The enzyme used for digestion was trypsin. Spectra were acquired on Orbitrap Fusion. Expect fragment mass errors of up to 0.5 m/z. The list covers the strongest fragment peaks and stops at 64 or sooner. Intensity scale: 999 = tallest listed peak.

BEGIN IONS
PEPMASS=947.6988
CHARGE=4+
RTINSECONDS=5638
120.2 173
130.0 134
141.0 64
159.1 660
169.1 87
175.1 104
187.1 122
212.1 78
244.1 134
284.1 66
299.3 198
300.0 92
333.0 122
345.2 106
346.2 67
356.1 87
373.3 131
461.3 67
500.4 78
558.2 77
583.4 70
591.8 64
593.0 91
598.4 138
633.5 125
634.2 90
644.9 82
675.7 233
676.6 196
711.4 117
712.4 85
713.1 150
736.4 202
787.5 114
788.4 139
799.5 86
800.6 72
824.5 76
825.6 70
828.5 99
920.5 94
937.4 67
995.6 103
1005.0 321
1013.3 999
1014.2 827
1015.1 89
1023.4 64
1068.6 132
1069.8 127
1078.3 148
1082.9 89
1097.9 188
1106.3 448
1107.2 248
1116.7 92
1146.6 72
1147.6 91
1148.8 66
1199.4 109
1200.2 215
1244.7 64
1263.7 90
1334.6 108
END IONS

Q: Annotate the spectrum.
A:
m/z 175.1: y(1) +R
m/z 333.0: y(3) +GT
m/z 461.3: y(4) +Q
m/z 598.4: y(5) +H
m/z 711.4: y(6) +L
m/z 824.5: y(7) +L
m/z 558.2: y(9)++ +YQ
m/z 828.5: y(14)++
m/z 1013.3: y(18)++
m/z 675.7: y(18)+++
m/z 1106.3: y(20)++ +GE
m/z 187.1: b(2) +AD
m/z 244.1: b(3) +G
m/z 345.2: b(4) +T
m/z 1068.6: y(19)-H2O++
m/z 169.1: b(2)-H2O
m/z 1199.4: y(21)++ or b(34)-H2O+++
m/z 1263.7: b(25)++ or y(22)-H2O++
m/z 120.2: imm. F
m/z 159.1: imm. W

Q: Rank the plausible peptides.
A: ADGTPVSTDTGEIFWGEPGTNGQHAFYQLLHQGTR
Estimated probability: 99%